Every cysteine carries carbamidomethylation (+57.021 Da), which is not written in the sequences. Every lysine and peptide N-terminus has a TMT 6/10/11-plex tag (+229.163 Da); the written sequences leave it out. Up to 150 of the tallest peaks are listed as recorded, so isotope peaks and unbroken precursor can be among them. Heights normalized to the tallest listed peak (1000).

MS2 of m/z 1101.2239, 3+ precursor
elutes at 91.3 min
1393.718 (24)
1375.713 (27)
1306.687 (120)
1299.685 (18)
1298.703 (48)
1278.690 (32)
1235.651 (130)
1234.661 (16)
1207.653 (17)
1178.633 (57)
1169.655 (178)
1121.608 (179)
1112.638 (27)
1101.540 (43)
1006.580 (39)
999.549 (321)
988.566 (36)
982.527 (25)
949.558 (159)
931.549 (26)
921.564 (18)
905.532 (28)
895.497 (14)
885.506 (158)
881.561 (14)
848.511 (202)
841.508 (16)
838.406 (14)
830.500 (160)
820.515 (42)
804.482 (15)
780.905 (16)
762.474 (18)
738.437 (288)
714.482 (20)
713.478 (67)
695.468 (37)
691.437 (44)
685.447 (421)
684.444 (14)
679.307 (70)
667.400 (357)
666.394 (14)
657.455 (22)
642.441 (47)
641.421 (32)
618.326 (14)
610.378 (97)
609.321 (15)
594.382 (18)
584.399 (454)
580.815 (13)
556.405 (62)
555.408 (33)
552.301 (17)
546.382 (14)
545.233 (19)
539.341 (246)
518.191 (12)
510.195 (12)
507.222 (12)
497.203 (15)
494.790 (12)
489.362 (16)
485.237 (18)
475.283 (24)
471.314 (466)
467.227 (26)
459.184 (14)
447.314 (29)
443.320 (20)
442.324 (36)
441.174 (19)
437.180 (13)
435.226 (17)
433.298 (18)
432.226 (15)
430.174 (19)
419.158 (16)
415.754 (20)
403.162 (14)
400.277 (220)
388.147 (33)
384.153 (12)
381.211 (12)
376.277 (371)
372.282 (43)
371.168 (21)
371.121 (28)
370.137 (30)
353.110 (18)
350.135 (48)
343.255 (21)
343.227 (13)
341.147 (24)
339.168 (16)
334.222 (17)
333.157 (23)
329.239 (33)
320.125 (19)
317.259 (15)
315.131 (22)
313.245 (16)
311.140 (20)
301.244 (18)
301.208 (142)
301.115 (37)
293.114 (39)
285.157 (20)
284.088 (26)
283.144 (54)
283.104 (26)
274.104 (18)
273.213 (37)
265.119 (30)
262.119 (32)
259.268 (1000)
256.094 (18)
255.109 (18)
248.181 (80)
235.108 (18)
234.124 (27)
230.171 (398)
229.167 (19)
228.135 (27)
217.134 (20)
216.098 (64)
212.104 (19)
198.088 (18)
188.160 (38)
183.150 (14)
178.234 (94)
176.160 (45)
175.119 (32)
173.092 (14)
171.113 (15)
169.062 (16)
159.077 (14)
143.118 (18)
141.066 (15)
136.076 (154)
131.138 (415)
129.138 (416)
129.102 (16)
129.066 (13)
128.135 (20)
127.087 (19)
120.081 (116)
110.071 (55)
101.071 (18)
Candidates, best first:
* AVAITYTGDGGASQGDFYEGINFAGAYK	99%
Formula: C144[13C]8H223N33[15N]2O47
Theoretical neutral mass: 3300.6345 Da
Share of listed intensity explained: 72%
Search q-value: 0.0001
Protein's organism: Bacillus subtilis
Ions assigned: y_1+ +K at 376.28 | y_2+ +Y at 539.34 | y_3+ +A at 610.38 | y_4+ +G at 667.40 | y_5+ +A at 738.44 | y_6+ +F at 885.51 | y_7+ +N at 999.55 | y_8+ +I at 1112.64 | y_9+ +G at 1169.66 | y_10+ +E at 1298.70 | b_1+ +A at 301.21 | b_2+ +V at 400.28 | b_3+ +A at 471.31 | b_4+ +I at 584.40 | b_5+ +T at 685.45 | b_6+ +Y at 848.51 | b_7+ +T at 949.56 | b_8+ +G at 1006.58 | b_9+ +D at 1121.61 | b_10+ +G at 1178.63 | b_11+ +G at 1235.65 | b_12+ +A at 1306.69 | b_13+ +S at 1393.72 | y_7-NH3+ at 982.53 | b_6-H2O+ at 830.50 | b_7-H2O+ at 931.55 | b_8-H2O+ at 988.57 | b_13-H2O+ at 1375.71 | a_1+ at 273.21 | a_2+ at 372.28 | a_3+ at 443.32 | a_4+ at 556.41 | a_5+ at 657.46 | a_6+ at 820.52 | a_7+ at 921.56 | a_11+ at 1207.65 | a_12+ at 1278.69 | internal GA at 129.07 | internal TG-H2O at 141.07 | internal VA-CO at 143.12 | internal TG at 159.08 | internal VA at 171.11 | internal SQ-H2O at 198.09 | internal SQ at 216.10 | internal IN at 228.14 | internal NF-CO at 234.12 | internal AY at 235.11 | internal TGD-H2O at 256.09 | internal NF at 262.12 | internal TY at 265.12 | internal TGD at 274.10 | internal FY-CO at 283.14 | internal GIN at 285.16 | internal YE at 293.11 | internal QGD at 301.12 | internal FY at 311.14 | internal GDF at 320.13 | internal NFA at 333.16 | internal YEG at 350.14 | internal SQGD at 388.15 | internal GINF at 432.23 | internal FYEG at 497.20 | Q immonium at 101.07 | F immonium at 120.08 | Y immonium at 136.08 | whole tag at 230.17 | reporter ion at 128.14 | reporter ion at 129.14 | reporter ion at 131.14

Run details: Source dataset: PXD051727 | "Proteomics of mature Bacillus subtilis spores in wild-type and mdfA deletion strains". Derived from Bacillus subtilis PY79. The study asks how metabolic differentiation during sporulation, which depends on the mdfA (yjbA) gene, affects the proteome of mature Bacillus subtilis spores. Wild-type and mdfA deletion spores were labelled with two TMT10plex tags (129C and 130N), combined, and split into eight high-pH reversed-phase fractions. The sample: strain: PY79; material: mature spores; extract: high pH reversed-phase peptide fraction; fraction: 4. Protease used: trypsin. Source instrument: Orbitrap Fusion.